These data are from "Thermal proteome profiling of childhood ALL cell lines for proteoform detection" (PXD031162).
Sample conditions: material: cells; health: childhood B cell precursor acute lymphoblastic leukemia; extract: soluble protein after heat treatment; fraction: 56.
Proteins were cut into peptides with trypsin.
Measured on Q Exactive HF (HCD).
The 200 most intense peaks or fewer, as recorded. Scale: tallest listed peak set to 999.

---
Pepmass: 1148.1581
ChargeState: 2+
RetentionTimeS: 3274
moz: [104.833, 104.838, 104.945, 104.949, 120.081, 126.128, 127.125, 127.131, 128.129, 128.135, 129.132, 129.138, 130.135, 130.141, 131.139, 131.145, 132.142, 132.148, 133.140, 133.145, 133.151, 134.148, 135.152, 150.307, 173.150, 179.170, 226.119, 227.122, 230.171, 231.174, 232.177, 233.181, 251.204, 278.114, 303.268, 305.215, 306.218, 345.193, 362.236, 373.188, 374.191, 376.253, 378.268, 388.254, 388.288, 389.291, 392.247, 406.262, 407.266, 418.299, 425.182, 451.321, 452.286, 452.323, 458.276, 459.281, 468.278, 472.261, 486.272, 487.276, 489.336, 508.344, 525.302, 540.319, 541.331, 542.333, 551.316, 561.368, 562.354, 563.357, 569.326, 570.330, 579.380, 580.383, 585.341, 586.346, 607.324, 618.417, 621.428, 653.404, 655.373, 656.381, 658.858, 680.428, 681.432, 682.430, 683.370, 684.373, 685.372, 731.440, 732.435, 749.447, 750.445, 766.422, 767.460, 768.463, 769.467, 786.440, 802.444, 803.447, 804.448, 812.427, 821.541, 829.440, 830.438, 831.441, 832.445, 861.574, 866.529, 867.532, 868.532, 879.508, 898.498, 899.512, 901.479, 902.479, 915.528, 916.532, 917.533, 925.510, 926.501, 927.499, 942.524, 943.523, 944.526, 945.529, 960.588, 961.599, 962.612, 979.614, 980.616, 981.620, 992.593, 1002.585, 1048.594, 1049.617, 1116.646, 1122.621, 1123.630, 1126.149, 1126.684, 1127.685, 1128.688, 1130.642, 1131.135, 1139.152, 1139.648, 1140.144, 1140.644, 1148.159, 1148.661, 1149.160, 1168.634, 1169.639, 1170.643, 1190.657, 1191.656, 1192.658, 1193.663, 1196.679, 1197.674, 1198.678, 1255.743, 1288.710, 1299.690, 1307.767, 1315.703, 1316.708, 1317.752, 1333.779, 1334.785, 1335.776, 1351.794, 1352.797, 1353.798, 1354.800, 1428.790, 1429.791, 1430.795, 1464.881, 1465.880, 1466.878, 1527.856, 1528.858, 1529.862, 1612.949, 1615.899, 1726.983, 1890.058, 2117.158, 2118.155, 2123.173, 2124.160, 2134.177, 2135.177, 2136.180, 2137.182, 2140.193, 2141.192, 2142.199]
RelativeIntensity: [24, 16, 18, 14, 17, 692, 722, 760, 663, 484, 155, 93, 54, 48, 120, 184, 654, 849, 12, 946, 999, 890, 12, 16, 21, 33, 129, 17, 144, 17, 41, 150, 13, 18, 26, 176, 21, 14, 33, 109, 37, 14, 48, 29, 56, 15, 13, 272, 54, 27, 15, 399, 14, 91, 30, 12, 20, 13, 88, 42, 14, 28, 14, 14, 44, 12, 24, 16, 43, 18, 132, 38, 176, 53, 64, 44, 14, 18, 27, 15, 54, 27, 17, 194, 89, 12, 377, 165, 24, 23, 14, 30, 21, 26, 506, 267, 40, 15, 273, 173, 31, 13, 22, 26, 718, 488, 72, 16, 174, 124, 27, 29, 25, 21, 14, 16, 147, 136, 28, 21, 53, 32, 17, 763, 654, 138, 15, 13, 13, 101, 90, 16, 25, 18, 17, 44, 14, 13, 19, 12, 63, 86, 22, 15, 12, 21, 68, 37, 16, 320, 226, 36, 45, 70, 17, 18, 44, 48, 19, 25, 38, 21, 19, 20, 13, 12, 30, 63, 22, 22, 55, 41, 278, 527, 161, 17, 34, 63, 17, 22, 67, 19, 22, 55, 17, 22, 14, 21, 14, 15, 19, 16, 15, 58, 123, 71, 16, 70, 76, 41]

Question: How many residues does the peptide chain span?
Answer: Its length is 14 residues.

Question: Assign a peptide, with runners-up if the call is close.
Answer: [TMTpro]-TYNFLPEFLVSTQK[TMTpro] (confidence 90%)

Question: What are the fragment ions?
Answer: 120.08 is imm(F), 126.13 is reporter, 127.13 is reporter, 127.13 is reporter, 128.13 is reporter, 128.14 is reporter, 129.13 is reporter, 129.14 is reporter, 130.14 is reporter, 130.14 is reporter, 131.14 is reporter, 131.15 is reporter, 132.14 is reporter, 132.15 is reporter, 133.14 is reporter, 133.15 is reporter, 133.15 is reporter, 134.15 is reporter, 135.15 is reporter, 278.11 is internal YN, 305.22 is intact tag, 306.22 is intact tag 13C, 378.27 is a1, 406.26 is b1, 407.27 is b1 13C, 425.18 is internal YNF, 451.32 is y1, 452.32 is y1 13C, 541.33 is a2, 542.33 is a2 13C, 551.32 is b2-H2O, 561.37 is y2-H2O, 562.35 is y2-NH3, 563.36 is y2-NH3 13C, 569.33 is b2, 570.33 is b2 13C, 579.38 is y2, 580.38 is y2 13C, 655.37 is a3, 656.38 is a3 13C, 680.43 is y3, 681.43 is y3 13C, 682.43 is y3 13C2, 683.37 is b3, 684.37 is b3 13C, 685.37 is b3 13C2, 749.45 is y4-H2O, 750.45 is y4-H2O 13C, 767.46 is y4, 768.46 is y4 13C, 769.47 is y4 13C2, 802.44 is a4, 803.45 is a4 13C, 804.45 is a4 13C2, 812.43 is b4-H2O, 830.44 is b4, 831.44 is b4 13C, 832.45 is b4 13C2, 866.53 is y5, 867.53 is y5 13C, 868.53 is y5 13C2, 915.53 is a5, 916.53 is a5 13C, 917.53 is a5 13C2, 925.51 is b5-H2O, 926.50 is b5-NH3, 927.50 is b5-NH3 13C, 943.52 is b5, 944.53 is b5 13C, 945.53 is b5 13C2, 979.61 is y6, 980.62 is y6 13C, 981.62 is y6 13C2, 1126.68 is y7, 1127.69 is y7 13C, 1128.69 is y7 13C2, 1139.15 is prec-H2O 2+, 1139.65 is prec-NH3 2+, 1140.14 is prec-NH3 2+ 13C, 1140.64 is prec-NH3 2+ 13C2, 1334.79 is y9-H2O, 1352.80 is y9, 1353.80 is y9 13C, 1354.80 is y9 13C2, 1429.79 is b9, 1430.80 is b9 13C, 1465.88 is y10, 1466.88 is y10 13C, 1528.86 is b10, 1529.86 is b10 13C, 1612.95 is y11, 1726.98 is y12, 1890.06 is y13

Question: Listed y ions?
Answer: y1, y2, y3, y4, y5, y6, y7, y9, y10, y11, y12 and y13.